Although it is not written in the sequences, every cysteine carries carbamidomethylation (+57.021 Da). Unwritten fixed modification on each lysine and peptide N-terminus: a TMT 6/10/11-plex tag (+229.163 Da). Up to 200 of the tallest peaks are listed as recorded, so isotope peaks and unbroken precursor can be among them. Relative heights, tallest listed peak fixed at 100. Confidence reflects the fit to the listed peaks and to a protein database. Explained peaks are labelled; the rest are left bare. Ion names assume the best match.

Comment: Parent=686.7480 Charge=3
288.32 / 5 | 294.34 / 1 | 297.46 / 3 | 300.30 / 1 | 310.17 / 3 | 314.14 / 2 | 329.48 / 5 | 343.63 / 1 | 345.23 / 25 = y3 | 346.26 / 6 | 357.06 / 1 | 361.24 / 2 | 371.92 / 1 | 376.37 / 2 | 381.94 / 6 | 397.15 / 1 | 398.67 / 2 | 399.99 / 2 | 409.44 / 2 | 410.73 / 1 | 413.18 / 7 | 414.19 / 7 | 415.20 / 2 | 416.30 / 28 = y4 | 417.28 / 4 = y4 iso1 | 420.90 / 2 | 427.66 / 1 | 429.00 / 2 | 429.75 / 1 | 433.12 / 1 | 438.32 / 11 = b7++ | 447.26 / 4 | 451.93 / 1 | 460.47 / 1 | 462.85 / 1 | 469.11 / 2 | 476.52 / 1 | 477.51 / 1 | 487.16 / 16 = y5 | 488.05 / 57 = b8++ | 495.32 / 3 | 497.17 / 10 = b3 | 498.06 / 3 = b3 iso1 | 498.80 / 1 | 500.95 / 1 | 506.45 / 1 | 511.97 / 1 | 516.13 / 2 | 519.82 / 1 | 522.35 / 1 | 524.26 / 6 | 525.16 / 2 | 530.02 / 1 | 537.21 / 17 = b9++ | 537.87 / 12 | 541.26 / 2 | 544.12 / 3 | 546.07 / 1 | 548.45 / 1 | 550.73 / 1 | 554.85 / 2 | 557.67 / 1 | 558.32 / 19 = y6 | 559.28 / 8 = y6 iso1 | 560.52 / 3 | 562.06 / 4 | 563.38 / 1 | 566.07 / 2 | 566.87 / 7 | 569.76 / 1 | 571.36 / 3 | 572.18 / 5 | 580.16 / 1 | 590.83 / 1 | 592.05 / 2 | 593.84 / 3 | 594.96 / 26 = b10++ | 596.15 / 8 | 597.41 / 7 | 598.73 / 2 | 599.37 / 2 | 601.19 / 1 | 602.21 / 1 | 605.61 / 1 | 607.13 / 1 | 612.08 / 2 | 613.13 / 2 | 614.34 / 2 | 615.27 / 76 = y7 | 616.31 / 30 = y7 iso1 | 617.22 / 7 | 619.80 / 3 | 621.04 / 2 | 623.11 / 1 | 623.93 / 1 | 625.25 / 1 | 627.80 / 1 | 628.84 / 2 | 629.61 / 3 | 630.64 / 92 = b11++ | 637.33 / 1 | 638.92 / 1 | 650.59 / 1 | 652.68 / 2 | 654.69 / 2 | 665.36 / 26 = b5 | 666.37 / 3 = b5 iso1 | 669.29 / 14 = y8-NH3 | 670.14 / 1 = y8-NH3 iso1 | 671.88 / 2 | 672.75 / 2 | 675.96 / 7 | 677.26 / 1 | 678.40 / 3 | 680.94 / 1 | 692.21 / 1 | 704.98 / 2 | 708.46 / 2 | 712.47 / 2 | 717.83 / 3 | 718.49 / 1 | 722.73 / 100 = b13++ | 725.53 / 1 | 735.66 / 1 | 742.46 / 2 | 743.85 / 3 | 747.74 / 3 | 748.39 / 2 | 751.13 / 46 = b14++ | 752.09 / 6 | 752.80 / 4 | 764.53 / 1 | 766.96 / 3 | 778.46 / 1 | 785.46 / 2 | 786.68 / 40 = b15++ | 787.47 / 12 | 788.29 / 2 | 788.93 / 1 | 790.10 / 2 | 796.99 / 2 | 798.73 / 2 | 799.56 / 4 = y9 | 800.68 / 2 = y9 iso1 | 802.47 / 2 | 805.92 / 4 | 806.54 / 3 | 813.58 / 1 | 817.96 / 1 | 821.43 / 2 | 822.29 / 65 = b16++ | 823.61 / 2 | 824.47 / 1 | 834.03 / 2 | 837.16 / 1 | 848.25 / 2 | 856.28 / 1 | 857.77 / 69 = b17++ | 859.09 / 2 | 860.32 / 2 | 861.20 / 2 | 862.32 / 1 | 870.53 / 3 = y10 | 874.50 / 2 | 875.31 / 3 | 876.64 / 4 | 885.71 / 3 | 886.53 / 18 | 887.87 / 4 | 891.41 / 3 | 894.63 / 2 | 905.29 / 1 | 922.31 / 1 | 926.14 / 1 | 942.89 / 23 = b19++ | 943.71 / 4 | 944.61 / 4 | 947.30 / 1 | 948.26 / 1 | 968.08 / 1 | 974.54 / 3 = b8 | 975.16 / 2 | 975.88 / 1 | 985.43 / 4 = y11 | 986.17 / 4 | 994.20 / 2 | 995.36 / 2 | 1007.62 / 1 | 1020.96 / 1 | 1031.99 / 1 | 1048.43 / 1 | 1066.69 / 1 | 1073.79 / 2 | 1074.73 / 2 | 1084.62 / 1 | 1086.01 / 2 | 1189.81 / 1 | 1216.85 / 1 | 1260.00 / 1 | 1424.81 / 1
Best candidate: VPAPAPLVVDALAGAAAGLR - 99%
Mods: only the fixed ones
Elemental formula: C91[13C]4H161N24[15N]O25
Error: +1.1 ppm
Share of listed intensity explained: 67%
Measured neutral mass: 2057.222 Da

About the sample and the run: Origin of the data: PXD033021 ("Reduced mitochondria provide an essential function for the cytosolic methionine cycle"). Sample organism: Paratrimastix pyriformis. Experimental condition: material: cells; tmt channels: differential centrifugation subcellular fractions (LOPIT). The sample was digested using trypsin. Acquisition: CID on Orbitrap Fusion. The fragment scans are low resolution (about ±0.5 m/z).